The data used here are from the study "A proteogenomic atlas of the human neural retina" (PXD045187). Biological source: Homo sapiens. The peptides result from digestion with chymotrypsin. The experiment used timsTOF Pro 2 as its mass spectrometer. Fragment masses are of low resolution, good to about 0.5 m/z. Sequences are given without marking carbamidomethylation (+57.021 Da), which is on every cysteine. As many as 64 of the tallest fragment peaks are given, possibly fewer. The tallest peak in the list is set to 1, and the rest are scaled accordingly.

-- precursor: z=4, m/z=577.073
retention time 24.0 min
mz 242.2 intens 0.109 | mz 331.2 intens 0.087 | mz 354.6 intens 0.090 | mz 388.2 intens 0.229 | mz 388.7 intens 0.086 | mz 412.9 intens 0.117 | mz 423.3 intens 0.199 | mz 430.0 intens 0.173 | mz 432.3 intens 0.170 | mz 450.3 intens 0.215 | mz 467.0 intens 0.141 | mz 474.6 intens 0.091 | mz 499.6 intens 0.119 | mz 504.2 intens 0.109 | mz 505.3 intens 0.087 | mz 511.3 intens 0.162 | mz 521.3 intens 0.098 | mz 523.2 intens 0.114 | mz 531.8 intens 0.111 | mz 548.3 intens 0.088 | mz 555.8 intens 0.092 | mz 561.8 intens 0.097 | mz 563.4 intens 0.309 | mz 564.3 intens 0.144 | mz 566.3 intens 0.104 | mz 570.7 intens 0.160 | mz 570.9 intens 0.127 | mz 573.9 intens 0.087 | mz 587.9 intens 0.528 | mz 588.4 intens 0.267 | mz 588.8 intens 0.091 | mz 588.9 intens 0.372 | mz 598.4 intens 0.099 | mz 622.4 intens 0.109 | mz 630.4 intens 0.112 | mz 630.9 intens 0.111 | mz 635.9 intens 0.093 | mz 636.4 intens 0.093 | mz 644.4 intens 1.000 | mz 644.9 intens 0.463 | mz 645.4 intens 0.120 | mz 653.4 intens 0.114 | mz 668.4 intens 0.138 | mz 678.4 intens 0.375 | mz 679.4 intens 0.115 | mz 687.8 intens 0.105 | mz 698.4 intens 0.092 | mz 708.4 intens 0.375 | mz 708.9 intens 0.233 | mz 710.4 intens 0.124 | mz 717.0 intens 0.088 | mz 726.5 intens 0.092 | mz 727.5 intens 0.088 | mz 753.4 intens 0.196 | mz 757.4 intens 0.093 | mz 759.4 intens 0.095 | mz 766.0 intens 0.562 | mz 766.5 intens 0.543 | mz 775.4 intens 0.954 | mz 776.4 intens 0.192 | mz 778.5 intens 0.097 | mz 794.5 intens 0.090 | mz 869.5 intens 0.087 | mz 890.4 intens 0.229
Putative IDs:
  LQRTVKHPTLLQDPDLRQF [high, 99%]
Mods: none; Elemental formula: C103H169N31O29; Monoisotopic mass: 2304.2702 Da; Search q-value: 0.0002; Protein: Sorting nexin-2 (SNX2, O60749); Position in protein: 243-261; Protein's organism: Homo sapiens; Order not shown by the fragments: L1-Q2, R3-V5, H7-L10, R17-F19
What each peak is: b(2) (242.2), y(3)-H2O or b(7)²⁺ (432.3), y(3) (450.3), y(4) (563.4), y(4) isotope (564.3), y(9)²⁺ (566.3), b(10)²⁺ (587.9), b(5) (598.4), b(11)²⁺ (644.4), y(5) (678.4), y(5) isotope (679.4), b(12)²⁺ or b(6)-H2O (708.4), b(6) (726.5), b(13)²⁺ (766.0), y(6) (775.4), y(6) isotope (776.4), y(7) (890.4)